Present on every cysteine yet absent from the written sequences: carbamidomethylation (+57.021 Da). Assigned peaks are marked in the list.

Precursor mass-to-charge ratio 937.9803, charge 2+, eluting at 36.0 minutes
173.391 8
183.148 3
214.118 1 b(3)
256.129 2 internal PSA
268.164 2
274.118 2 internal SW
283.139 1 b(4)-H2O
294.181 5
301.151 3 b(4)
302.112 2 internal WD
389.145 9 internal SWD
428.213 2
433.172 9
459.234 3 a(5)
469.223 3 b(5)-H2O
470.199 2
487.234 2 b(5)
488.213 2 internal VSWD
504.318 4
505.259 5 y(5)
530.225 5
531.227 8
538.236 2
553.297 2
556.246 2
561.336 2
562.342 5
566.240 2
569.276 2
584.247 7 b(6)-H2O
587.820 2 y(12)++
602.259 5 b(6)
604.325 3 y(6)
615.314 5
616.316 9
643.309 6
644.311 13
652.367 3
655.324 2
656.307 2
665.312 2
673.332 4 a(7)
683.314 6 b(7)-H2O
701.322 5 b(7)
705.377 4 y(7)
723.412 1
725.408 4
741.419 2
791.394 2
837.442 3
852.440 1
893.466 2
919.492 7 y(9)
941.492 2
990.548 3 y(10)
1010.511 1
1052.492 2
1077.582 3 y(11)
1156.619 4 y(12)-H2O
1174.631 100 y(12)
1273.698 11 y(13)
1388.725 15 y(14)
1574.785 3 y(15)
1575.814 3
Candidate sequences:
  GGVSWDVPSATLTVAQ[+0.9840]ASK, probable, 90%
Mods: deamidation on Q16 | Formula: C82H131N21O29 | Precursor error: +2.1 ppm | Protein's organism: Ferrimicrobium acidiphilum | Measured neutral mass: 1873.946 Da

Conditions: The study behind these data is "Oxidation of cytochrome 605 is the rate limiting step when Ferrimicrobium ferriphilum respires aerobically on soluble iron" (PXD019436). In terms of species, the sample is from Ferrimicrobium acidiphilum DSM 19497. Experimental condition: run type: fraction series; strain: DSM 19497; material: cells; fraction: basic reverse phase fraction 10. Protease used: trypsin. Measured on Orbitrap Fusion (HCD).